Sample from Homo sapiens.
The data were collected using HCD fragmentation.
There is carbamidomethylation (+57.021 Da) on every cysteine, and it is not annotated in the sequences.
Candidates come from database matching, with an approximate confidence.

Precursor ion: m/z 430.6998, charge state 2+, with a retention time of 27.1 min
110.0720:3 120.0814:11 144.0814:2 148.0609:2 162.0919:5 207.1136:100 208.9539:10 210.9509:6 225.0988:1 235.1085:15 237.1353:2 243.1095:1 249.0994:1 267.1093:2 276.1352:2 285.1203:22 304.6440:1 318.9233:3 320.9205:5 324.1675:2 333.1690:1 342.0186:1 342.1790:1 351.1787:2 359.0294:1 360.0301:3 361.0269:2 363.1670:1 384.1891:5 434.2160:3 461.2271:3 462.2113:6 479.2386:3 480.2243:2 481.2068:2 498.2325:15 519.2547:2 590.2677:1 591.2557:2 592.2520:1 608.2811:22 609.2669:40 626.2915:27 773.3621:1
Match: SFQNVHE
Confidence: confident
Modified residues: none | Formula: C37H53N11O13 | Error: +3.0 ppm | Intensity explained: 82% | Protein: Ras-related protein Rab-39B (RAB39B, Q96DA2) | Precursor neutral mass: 859.385 Da | Order not shown by the fragments: none
Peak annotations: 110.07 -> imm H; 120.08 -> imm F; 148.06 -> y1; 207.11 -> a2; 235.11 -> b2; 237.14 -> internal VH; 243.11 -> internal QN; 267.11 -> y2-H2O; 276.14 -> internal FQ; 285.12 -> y2; 304.64 -> y5-H2O^2+; 342.18 -> internal QNV; 351.18 -> internal NVH; 363.17 -> b3; 384.19 -> y3; 479.24 -> internal QNVH; 480.22 -> y4-H2O; 481.21 -> y4-NH3; 498.23 -> y4; 608.28 -> y5-H2O; 609.27 -> y5-NH3; 626.29 -> y5; 773.36 -> y6